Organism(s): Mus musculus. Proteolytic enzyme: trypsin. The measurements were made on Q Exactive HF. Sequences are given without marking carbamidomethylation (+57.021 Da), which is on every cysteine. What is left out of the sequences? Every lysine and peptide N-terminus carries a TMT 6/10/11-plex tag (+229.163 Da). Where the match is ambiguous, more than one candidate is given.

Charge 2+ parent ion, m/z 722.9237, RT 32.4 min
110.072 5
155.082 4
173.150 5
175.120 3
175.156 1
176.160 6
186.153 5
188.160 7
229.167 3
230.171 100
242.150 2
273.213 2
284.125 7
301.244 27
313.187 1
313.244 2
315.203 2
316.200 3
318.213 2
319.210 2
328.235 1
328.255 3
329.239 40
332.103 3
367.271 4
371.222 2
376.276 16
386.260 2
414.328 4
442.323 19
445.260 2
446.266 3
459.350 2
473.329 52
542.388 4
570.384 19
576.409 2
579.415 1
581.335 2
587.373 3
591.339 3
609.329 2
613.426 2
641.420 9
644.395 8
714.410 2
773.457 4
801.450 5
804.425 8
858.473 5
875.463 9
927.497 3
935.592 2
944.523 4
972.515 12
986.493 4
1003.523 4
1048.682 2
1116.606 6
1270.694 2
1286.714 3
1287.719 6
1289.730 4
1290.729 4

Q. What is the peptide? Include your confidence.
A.
1. VIQACGNPK, probability 0.99

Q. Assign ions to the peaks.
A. whole tag at 230.171, y2 at 473.329, b1 at 329.239, a1 at 301.244, b2 at 442.323, b3 at 570.384, y1 at 376.276, b7 at 972.515, b4 at 641.420, y6 at 875.463, y5 at 804.425, y4 at 644.395, y8 at 1116.606, b5 at 801.450, b6 at 858.473, a7 at 944.523, y7 at 1003.523, a2 at 414.328, a5 at 773.457, a3 at 542.388, y7-NH3 at 986.493, y3 at 587.373, internal CGN at 332.103, internal IQ at 242.150, precursor-NH3++ at 714.410, a4 at 613.426, internal IQA at 313.187